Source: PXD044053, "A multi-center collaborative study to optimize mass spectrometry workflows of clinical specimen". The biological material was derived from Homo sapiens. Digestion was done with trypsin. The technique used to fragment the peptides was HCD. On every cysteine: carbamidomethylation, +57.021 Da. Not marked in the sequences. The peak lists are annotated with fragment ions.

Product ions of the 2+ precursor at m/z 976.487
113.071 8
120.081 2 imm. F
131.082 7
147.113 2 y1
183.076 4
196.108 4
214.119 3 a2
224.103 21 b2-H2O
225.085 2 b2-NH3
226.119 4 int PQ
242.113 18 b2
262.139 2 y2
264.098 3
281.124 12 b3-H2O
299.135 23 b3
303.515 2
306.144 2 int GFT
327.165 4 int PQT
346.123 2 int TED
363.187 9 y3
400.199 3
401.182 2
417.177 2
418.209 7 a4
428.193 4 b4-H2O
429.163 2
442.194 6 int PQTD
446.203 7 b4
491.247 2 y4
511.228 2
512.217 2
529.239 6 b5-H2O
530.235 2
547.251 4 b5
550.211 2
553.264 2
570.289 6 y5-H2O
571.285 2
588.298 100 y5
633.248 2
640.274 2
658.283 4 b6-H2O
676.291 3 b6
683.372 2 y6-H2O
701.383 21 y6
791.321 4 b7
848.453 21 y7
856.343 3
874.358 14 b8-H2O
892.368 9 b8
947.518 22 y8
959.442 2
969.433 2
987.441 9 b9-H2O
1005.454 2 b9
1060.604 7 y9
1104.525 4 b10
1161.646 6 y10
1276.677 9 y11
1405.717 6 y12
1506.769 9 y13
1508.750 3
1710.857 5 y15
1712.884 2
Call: [Acetyl]-AQGFTEDTIVFLPQTDK
Estimated confidence: 70%
Alternatives: -
Neutral mass: 1950.959 Da